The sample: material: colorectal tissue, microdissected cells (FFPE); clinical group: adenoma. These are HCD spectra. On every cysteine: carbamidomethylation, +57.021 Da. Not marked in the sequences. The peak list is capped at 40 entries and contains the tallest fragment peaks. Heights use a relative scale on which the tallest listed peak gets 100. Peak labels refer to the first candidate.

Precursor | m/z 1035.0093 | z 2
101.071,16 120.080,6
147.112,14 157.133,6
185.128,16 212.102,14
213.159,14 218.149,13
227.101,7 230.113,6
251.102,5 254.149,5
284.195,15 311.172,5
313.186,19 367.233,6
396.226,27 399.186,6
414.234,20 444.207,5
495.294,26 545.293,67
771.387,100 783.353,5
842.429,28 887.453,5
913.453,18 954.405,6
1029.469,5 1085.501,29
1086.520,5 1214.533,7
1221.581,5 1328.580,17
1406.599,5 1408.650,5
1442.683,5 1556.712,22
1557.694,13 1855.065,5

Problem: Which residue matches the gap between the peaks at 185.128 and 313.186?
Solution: Gap of 128.058 observed, consistent with residue mass 128.059 for glutamine (Q).

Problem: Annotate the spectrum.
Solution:
101.071,immonium Q
147.112,y1
157.133,a2
185.128,b2
212.102,int QT-H2O
218.149,y2
227.101,int PE
230.113,int QT
313.186,b3
396.226,b4-H2O
399.186,int PTEA
414.234,b4
444.207,int QTVD
495.294,b5-H2O
545.293,y5
771.387,y7
842.429,y8
913.453,y9
1085.501,y11
1214.533,y12
1328.580,y13
1556.712,y15

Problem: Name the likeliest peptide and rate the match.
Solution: ALQTVDLNEGDAAPEPTEAK, probability 0.99

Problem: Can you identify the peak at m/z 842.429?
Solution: That's y8 at m/z 842.429, in other words the last 8 residues (APEPTEAK), charge 1+.

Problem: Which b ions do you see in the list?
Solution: b2, b3 and b4.

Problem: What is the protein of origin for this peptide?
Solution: Breast carcinoma-amplified sequence 1 (BCAS1, O75363), residues 412 to 431.

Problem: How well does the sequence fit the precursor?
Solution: The theoretical m/z is 1035.0053, which gives an error of +3.9 ppm.